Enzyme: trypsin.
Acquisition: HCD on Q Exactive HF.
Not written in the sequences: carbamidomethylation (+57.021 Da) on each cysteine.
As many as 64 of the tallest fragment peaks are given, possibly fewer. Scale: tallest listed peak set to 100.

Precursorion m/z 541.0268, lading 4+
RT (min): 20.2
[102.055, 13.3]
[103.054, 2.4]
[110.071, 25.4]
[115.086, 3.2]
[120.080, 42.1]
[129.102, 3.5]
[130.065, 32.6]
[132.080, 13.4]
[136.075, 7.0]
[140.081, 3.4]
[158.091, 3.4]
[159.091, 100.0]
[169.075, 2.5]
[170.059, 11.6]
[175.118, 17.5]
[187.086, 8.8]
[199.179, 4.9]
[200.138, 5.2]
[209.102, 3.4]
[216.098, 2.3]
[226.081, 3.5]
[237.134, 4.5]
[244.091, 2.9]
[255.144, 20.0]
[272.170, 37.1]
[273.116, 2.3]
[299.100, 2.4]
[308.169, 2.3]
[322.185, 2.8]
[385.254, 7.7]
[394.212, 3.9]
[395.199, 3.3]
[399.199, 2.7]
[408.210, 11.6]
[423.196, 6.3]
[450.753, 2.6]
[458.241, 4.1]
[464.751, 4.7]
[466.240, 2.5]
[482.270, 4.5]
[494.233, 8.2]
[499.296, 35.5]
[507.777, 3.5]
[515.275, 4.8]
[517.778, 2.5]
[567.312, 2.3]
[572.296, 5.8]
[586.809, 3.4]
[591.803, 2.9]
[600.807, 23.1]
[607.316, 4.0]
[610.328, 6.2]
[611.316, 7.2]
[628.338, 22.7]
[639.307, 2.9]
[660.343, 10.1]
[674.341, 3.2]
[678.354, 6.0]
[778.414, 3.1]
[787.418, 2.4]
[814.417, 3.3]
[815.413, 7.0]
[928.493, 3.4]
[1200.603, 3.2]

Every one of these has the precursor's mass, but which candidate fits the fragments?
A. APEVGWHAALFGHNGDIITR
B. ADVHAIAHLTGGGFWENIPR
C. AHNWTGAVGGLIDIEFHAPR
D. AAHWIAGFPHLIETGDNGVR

The answer is B.

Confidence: confident, 99%
Fragment annotation: 175.118 y1, 272.170 y2, 385.254 y3, 499.296 y4, 628.338 y5, 814.417 y6, 423.196 b4, 494.233 b5, 607.316 b6, 678.354 b7, 815.413 b8, 408.210 b8^2, 928.493 b9, 464.751 b9^2, 515.275 b10^2, 572.296 b12^2, 1200.603 b13, 600.807 b13^2, 674.341 b14^2, 158.091 y1-NH3, 255.144 y2-NH3, 482.270 y4-NH3, 610.328 y5-H2O, 611.316 y5-NH3, 660.343 b7-H2O, 591.803 b13-H2O^2, 395.199 a4, 466.240 a5, 787.418 a8, 209.102 internal HA, 216.098 internal TGG, 226.081 internal EN-H2O, 237.134 internal VH, 244.091 internal EN, 273.116 internal TGGG, 308.169 internal VHA, 322.185 internal HAI, 102.055 imm(E), 110.071 imm(H), 120.080 imm(F), 159.091 imm(W)